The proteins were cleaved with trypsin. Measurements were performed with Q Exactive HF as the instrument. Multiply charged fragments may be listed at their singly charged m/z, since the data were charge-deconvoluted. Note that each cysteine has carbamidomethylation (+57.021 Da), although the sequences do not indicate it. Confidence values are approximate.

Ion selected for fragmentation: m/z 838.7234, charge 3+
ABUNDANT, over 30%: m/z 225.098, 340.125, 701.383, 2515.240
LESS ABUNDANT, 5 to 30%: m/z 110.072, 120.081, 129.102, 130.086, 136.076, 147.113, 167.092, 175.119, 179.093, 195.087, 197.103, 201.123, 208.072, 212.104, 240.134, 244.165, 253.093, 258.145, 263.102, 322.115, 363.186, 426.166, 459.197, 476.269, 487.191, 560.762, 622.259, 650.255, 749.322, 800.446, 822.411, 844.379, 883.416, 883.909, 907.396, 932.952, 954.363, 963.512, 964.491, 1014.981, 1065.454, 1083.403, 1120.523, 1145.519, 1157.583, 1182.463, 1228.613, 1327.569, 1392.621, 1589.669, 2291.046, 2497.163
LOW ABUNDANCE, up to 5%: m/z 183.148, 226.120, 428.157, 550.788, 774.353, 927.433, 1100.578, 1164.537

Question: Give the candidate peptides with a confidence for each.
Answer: SHDFYVTGESYAGHYVPQLSEK
How sure: firm, 99%

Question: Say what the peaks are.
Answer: 110.07 -> H immonium | 120.08 -> F immonium | 129.10 -> y(1)-18 | 130.09 -> y(1)-17 | 136.08 -> Y immonium | 147.11 -> y(1) | 167.09 -> internal GH-28 | 195.09 -> internal GH | 197.10 -> a(2) | 201.12 -> internal VT | 225.10 -> b(2) | 226.12 -> internal PQ | 253.09 -> internal HD | 258.15 -> y(2)-18 | 263.10 -> internal DF | 322.12 -> b(3)-18 | 340.13 -> b(3) | 363.19 -> y(3) | 426.17 -> internal DFY | 459.20 -> a(4) | 476.27 -> y(4) | 487.19 -> b(4) | 550.79 -> y(9)(2+) | 622.26 -> a(5) | 650.26 -> b(5) | 701.38 -> y(6) | 749.32 -> b(6) | 800.45 -> y(7) | 883.42 -> y(16)(2+) | 907.40 -> b(8) | 932.95 -> y(17)(2+) | 963.51 -> y(8) | 1100.58 -> y(9) | 1145.52 -> y(20)(2+) | 1157.58 -> y(10) | 1228.61 -> y(11)

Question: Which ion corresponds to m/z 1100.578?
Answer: The peak at m/z 1100.578 belongs to y(9), i.e. the last 9 residues (HYVPQLSEK), charge 1+.

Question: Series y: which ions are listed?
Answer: y1, y3, y4, y6, y7, y8, y9, y10, y11, y16, y17 and y20.